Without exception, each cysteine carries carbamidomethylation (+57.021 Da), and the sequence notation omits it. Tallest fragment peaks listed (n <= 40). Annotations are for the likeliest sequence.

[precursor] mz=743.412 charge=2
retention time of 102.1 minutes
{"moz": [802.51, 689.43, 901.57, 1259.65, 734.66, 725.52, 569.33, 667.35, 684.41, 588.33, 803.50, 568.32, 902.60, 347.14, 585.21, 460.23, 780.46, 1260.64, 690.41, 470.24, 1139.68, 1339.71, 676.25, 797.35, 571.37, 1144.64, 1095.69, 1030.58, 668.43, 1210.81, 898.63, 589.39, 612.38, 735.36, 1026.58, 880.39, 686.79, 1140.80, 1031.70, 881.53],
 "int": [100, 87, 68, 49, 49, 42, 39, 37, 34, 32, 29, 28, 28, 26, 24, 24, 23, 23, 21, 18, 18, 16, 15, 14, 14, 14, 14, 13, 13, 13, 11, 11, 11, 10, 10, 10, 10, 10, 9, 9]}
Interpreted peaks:
347.14: y3
460.23: y4
568.32: b5-17
571.37: y5-17
585.21: b5
588.33: y5
589.39: y5 13C
667.35: b6-17
668.43: b6-17 13C
684.41: b6
686.79: y12^2
689.43: y6
690.41: y6 13C
734.66: p-18^2
735.36: p-17^2
780.46: b7-17
797.35: b7
802.51: y7
803.50: y7 13C
880.39: b8-18
898.63: b8
901.57: y8
902.60: y8 13C
1026.58: b9
1030.58: y9
1031.70: y9 13C
1139.68: b10
1140.80: b10 13C
1144.64: y10
1210.81: b11
1259.65: y11
1260.64: y11 13C
1339.71: b12
Putative peptide: LLDNEVLTQIAEK
Posterior probability: 0.99
Other candidates: nothing close
Modifications: none | Intensity explained: 86% | Protein's organism: Bacillus subtilis | Residues whose order the peaks leave open: none

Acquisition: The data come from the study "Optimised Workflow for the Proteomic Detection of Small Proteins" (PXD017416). The biological material was derived from Bacillus subtilis subsp. subtilis str. 168. Digested with trypsin. The data were collected using CID fragmentation. Low-resolution MS/MS; allow 0.5 m/z on fragment masses.